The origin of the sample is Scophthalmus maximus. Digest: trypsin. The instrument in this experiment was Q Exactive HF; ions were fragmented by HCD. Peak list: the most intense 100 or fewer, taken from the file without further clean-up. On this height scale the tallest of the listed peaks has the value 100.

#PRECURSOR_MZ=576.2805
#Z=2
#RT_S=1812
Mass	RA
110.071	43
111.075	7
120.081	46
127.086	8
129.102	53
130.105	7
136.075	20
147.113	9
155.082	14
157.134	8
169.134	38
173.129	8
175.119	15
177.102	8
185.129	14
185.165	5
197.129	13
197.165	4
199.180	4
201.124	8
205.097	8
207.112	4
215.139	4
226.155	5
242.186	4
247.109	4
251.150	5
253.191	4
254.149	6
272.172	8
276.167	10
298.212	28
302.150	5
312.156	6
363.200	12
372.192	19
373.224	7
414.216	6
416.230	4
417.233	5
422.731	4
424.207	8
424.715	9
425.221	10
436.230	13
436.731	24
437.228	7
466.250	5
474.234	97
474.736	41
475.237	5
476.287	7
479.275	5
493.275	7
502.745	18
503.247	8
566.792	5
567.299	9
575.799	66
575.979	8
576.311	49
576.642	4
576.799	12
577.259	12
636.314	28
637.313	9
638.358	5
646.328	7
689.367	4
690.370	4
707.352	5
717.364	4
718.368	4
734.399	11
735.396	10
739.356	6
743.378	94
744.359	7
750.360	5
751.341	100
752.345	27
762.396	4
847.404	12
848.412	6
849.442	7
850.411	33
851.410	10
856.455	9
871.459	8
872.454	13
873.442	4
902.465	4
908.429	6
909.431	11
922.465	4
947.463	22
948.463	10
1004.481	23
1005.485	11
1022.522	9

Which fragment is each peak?
m/z 175.119: y1
m/z 276.167: y2
m/z 363.200: y3
m/z 476.287: y4
m/z 636.314: y5
m/z 751.341: y6
m/z 850.411: y7
m/z 947.463: y8
m/z 474.234: y8(2+)
m/z 1004.481: y9
m/z 502.745: y9(2+)
m/z 205.097: b2
m/z 302.150: b3
m/z 177.102: a2
m/z 254.149: internal GPV
m/z 312.156: internal PVD
m/z 120.081: immonium F
m/z 474.736: y8(2+) M+1
m/z 475.237: y8(2+) M+2
m/z 503.247: y9(2+) M+1
m/z 637.313: y5 M+1
m/z 752.345: y6 M+1
m/z 851.410: y7 M+1
m/z 948.463: y8 M+1
m/z 1005.485: y9 M+1

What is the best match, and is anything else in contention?
1. FGPVDC(+57.02)LSTR - 0.99

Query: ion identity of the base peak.
mz=751.341; ion=y6; description=the last 6 residues (DCLSTR), charge 1+

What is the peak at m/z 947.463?
m/z 947.463 = y8; the last 8 residues (PVDCLSTR), charge 1+.

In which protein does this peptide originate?
Pyruvate carboxylase (SMAX5B_012936, A0A2U9BAD5), residues 581 to 590; it is shared, with other genes numbering 2.